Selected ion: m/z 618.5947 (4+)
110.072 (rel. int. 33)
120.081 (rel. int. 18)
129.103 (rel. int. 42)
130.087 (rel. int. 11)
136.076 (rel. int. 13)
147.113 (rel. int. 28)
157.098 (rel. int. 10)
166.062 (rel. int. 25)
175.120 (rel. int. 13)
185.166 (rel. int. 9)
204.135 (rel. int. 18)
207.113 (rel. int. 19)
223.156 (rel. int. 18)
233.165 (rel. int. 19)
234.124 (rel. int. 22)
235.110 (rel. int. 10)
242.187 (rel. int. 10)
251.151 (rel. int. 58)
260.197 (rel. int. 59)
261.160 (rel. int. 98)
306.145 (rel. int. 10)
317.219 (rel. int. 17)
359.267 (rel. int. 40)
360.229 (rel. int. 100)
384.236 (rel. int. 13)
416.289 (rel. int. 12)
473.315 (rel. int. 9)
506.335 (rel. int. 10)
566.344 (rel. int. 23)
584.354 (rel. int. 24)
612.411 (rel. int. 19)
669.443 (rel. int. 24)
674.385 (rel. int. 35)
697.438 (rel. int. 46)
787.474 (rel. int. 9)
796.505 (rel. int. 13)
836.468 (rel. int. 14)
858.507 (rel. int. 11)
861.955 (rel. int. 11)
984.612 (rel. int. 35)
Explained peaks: 147.113 [y1 +K], 204.135 [y2 +G], 317.219 [y3 +L], 416.289 [y4 +V], 612.411 [y6 +PV], 384.236 [b3 +RVQ], 584.354 [b5 +LS], 697.438 [b6 +L], 796.505 [b7 +V], 129.103 [y1-H2O], 130.087 [y1-NH3], 120.081 [b2-NH3++], 566.344 [b5-H2O], 669.443 [a6], 110.072 [Imm-H]
Match: RVQLSLVANPSHLEAEDPVVLGK
Conf.: strong, 90%
Modified residues: none
Chemical formula: C109H183N31O34
Calculated monoisotopic mass: 2470.3544 Da
Bond coverage: 9 of 22
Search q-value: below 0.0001
Organism: Neurospora crassa
Order not fixed by the main ion series: R1-Q3, L4-S5, A8-D17, P18-V19

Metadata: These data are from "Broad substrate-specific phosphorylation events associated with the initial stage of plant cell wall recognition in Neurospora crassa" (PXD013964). Organism: Neurospora crassa. Sample details: strain: FGSC 2489; genotype: wild type; medium: Vogel's salts, pre-grown on 2% sucrose; treatment: D-xylose; dose: 2 mM; time: 2 minute. The sample was digested using trypsin. Instrument = Q Exactive.